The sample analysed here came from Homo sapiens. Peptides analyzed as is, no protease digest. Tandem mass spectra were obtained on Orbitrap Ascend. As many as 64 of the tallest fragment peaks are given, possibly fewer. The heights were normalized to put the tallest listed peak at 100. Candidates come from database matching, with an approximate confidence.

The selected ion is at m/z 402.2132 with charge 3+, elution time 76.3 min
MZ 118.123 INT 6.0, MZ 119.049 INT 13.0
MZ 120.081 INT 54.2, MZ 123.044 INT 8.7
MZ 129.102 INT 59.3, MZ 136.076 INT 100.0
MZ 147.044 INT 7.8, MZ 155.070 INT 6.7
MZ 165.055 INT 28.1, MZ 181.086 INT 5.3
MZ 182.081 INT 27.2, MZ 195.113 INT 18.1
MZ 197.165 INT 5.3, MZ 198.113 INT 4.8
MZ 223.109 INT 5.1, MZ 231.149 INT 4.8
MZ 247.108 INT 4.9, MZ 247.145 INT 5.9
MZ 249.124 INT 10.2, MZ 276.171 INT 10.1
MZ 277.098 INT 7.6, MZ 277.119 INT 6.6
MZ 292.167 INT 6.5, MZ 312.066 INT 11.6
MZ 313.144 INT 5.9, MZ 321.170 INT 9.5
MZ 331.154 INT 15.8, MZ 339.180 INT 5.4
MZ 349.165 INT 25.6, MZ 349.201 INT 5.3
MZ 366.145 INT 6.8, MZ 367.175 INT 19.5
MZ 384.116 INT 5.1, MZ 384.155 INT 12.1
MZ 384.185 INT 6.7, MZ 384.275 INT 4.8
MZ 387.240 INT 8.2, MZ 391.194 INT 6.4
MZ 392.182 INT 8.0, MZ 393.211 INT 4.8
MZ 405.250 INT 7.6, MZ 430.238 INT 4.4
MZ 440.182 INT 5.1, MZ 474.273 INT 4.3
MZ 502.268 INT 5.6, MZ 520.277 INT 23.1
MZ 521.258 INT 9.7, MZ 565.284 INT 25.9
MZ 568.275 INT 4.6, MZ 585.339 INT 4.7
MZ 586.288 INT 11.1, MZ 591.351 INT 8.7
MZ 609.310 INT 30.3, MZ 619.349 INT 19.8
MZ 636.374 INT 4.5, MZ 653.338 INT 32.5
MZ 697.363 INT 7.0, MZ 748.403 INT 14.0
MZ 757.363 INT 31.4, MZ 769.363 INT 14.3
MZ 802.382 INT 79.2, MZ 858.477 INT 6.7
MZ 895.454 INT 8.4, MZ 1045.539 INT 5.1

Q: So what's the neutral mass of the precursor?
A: With 1.00728 as the proton mass, (m/z − 1.00728) × 3 = 1203.618 Da.

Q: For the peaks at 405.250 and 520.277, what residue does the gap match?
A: The observed gap, 115.027, agrees with the residue mass of aspartate (D), 115.027.

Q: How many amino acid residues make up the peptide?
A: The peptide is 9 residues long.

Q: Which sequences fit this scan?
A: KYLDVKFEY
Match probability: 99%

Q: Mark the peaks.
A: immonium F = 120.08, immonium Y = 136.08, y(1) = 182.08, b(2) = 292.17, b(3)-H2O = 387.24, y(6)-NH3(2+) = 392.18, b(3) = 405.25, y(3)-H2O = 440.18, b(4)-H2O = 502.27, b(4) = 520.28, y(4)-H2O = 568.28, y(4) = 586.29, a(5) = 591.35, b(5) = 619.35, y(7)-H2O = 895.45

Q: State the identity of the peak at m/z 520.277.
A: m/z 520.277 is assigned as b(4), that is, the first 4 residues (KYLD), charge 1+.

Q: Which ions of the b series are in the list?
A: b2, b3, b4 and b5.

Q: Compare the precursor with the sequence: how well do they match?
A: The deviation from the calculated m/z of 402.2131 is +0.2 ppm.

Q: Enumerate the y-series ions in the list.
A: y1 and y4.